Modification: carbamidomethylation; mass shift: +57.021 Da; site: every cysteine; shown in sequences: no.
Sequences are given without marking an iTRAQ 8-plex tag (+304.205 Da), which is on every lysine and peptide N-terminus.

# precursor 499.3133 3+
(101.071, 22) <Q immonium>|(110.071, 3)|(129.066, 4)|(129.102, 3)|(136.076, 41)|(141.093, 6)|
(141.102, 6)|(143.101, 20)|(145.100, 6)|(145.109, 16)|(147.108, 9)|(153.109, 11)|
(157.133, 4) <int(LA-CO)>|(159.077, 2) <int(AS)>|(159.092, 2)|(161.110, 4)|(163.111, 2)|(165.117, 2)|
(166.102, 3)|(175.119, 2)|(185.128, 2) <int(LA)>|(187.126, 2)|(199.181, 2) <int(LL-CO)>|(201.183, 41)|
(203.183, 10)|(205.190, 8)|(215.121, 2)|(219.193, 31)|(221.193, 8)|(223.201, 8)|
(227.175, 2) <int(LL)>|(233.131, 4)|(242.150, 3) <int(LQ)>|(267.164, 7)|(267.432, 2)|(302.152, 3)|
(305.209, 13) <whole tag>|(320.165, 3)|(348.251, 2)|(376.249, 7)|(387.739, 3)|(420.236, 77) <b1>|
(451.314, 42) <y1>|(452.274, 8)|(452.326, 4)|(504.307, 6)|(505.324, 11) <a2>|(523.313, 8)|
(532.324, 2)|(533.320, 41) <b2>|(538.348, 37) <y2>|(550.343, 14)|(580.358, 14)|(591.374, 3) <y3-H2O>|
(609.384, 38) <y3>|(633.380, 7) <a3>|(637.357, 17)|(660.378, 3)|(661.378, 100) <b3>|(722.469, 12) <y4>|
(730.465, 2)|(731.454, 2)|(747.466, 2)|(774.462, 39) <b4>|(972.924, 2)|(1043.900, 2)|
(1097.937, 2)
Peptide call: DLQLLASK
Assignment confidence: 0.99
Mods: only the fixed ones | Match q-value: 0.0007 | Protein match: Apolipoprotein E (A0A2P1C6N5) | Position in protein: 101-108 | Taxon: Ctenopharyngodon idella | Order not shown by the fragments: none

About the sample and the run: Enzymatic digestion was performed using trypsin. Instrument for these spectra: Q Exactive.